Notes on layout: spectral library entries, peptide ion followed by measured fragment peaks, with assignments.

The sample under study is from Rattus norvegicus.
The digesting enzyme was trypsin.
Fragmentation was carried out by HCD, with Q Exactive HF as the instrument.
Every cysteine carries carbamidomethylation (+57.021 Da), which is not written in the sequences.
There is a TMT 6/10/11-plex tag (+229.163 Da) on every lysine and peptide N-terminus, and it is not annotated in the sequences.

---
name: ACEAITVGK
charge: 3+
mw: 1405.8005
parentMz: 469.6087
peakList:
  101.072: 0.062
  102.056: 0.109  # immonium E
  110.072: 0.614
  114.056: 0.050
  120.081: 0.187
  136.076: 0.435
  158.093: 0.055
  172.087: 0.060
  173.129: 0.149
  175.119: 0.271
  197.129: 0.043
  199.050: 0.057
  201.124: 0.043
  206.128: 0.052
  217.105: 0.156
  230.171: 0.470  # cleaved tag
  248.181: 0.271
  274.188: 0.052
  295.645: 0.042
  301.208: 0.058  # b1+
  304.692: 0.082
  331.164: 0.037
  343.256: 0.083
  347.235: 0.052
  367.230: 0.129
  376.276: 0.564  # y1+
  411.245: 0.100
  433.299: 1.000  # y2+
  438.272: 0.160
  438.784: 0.072
  460.950: 0.041
  461.228: 0.070
  487.308: 0.051
  490.319: 0.097
  501.326: 0.101
  532.367: 0.229  # y3+
  536.311: 0.058
  539.340: 0.050
  561.353: 0.060
  562.288: 0.038  # a3+
  574.312: 0.205
  575.304: 0.039
  579.388: 0.041
  580.383: 0.062
  589.294: 0.040
  590.281: 0.376  # b3+
  608.374: 0.201
  632.344: 0.047
  633.322: 0.050  # a4+
  633.422: 0.210
  634.415: 0.064
  646.321: 0.063
  661.319: 0.557  # b4+
  676.385: 0.075
  687.396: 0.138
  688.383: 0.043
  721.461: 0.098
  764.405: 0.050
  774.404: 0.153  # b5+
  781.392: 0.088
  782.394: 0.102
  857.453: 0.133
  875.455: 0.049  # b6+
  901.463: 0.049
Reliability: near certain